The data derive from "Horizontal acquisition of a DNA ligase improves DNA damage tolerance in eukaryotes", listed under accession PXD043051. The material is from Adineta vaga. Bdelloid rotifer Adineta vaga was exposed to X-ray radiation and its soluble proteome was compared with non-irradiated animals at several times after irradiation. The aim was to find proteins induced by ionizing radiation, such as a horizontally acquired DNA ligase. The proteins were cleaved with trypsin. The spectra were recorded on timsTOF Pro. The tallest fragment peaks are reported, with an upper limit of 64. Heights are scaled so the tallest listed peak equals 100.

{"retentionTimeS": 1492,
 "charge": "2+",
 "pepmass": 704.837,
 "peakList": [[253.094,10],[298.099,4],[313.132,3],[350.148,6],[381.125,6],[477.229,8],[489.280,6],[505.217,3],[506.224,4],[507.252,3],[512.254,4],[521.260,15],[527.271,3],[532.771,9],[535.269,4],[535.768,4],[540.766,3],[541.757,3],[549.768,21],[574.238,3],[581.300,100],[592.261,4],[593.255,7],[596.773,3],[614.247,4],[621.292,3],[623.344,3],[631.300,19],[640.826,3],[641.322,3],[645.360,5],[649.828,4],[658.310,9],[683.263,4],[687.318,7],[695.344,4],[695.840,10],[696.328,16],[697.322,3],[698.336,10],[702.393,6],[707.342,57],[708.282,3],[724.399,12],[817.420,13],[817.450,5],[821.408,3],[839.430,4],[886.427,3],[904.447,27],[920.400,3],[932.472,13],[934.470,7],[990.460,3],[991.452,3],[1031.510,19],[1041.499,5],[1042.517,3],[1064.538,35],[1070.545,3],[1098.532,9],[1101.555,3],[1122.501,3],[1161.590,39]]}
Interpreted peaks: 904.447 y8 | 549.768 y10++ | 696.328 precursor-NH3++ | 521.260 y9++ | 817.420 y7 | 695.840 precursor-H2O++ | 1098.532 y10 | 477.229 a4 | 489.280 y4 | 350.148 b3-H2O | 702.393 y6 | 1041.499 y9 | 592.261 b5 | 512.254 y9-H2O++ | 540.766 y10-H2O++ | 505.217 b4 | 920.400 b8 | 886.427 y8-H2O | 574.238 b5-H2O
Putative peptide: YFGHSDNVTNVR (very strong)
Modified residues: none
Elemental formula: C61H89N19O20
Theoretical neutral mass: 1407.6531 Da
Backbone bonds with an ion: 6 of 11
Peptide ends: one end was not made by the enzyme
Order not shown by the fragments: Y1-F2, N7-V8, T9-R12